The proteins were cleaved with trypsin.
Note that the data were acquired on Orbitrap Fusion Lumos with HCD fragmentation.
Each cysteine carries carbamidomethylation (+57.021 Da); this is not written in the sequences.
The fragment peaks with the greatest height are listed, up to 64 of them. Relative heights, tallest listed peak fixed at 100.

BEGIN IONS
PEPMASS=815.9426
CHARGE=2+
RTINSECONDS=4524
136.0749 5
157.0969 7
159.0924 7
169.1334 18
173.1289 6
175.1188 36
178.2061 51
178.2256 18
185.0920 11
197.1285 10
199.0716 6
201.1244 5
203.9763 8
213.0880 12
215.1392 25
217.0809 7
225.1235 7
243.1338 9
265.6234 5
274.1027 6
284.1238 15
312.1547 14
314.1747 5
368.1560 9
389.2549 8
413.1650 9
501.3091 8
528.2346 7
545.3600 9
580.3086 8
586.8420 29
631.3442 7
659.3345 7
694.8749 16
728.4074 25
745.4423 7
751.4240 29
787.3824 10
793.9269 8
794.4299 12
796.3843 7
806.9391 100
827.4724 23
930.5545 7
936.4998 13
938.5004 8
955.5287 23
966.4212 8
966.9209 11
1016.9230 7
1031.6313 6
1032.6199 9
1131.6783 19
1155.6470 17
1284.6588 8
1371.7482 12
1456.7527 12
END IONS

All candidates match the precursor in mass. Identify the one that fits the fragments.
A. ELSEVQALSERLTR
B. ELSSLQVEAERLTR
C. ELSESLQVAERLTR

Final answer: C, ELSESLQVAERLTR.

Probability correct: 0.99
Peak identities: 173.1289: int(LS-CO), 175.1188: y_1, 199.0716: int(SE-H2O), 201.1244: int(LS), 215.1392: a_2, 217.0809: int(SE), 225.1235: b_2-H2O, 243.1338: b_2, 312.1547: b_3-H2O, 389.2549: y_3, 528.2346: b_5-H2O, 545.3600: y_4, 586.8420: y_10(2+), 659.3345: b_6, 694.8749: y_12(2+), 728.4074: y_6-NH3, 745.4423: y_6, 751.4240: y_13(2+), 787.3824: b_7, 806.9391: precursor-H2O(2+), 827.4724: y_7-NH3, 955.5287: y_8-NH3, 1155.6470: y_10-NH3, 1371.7482: y_12-NH3, 1456.7527: b_13